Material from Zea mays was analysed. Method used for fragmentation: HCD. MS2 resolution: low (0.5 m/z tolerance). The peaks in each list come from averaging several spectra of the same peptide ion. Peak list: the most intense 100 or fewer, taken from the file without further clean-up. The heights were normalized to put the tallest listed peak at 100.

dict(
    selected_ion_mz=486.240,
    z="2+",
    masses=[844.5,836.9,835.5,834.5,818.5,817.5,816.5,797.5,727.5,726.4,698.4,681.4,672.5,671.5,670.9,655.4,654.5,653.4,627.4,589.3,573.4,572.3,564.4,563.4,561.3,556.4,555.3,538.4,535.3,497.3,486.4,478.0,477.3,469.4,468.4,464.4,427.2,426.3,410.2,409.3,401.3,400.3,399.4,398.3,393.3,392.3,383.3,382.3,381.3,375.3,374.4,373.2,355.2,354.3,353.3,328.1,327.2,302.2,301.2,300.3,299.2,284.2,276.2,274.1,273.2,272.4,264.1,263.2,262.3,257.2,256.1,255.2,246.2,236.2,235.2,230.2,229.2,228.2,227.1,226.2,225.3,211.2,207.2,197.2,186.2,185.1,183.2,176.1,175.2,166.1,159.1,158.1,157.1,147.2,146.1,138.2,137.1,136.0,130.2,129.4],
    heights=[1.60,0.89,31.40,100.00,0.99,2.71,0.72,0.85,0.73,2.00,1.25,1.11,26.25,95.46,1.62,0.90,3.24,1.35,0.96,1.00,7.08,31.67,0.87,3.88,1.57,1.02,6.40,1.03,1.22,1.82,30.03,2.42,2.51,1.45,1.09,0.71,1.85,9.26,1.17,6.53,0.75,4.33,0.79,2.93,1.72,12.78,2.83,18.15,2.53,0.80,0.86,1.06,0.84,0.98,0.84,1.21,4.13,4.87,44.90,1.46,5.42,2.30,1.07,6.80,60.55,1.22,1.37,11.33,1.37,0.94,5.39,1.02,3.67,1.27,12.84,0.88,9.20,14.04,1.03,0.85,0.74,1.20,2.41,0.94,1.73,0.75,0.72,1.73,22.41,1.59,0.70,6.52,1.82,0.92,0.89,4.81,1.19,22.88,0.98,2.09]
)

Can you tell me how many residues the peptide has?
Residues: 7.

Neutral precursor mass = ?
970.465 Da, where the mass equals 2 times (m/z − 1.00728).

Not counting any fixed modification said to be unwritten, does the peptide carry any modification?
Nope.

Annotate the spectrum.
136.0 -> imm Y, 158.1 -> y(1)-NH3, 175.2 -> y(1), 228.2 -> y(2)-H2O, 246.2 -> y(2), 273.2 -> a(2), 284.2 -> b(2)-NH3, 301.2 -> b(2), 382.3 -> b(3)-H2O, 383.3 -> b(3)-H2O M+1, 392.3 -> y(3)-NH3, 393.3 -> y(3)-NH3 M+1, 400.3 -> b(3), 401.3 -> b(3) M+1, 409.3 -> y(3), 410.2 -> y(3) M+1, 477.3 -> precursor-H2O++, 555.3 -> y(4)-NH3, 556.4 -> y(4)-NH3 M+1, 563.4 -> b(4), 564.4 -> b(4) M+1, 572.3 -> y(4), 573.4 -> y(4) M+1, 654.5 -> y(5)-NH3, 655.4 -> y(5)-NH3 M+1, 671.5 -> y(5), 672.5 -> y(5) M+1, 817.5 -> y(6)-NH3, 818.5 -> y(6)-NH3 M+1, 834.5 -> y(6), 835.5 -> y(6) M+1

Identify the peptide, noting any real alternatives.
HYVYYAR, almost certain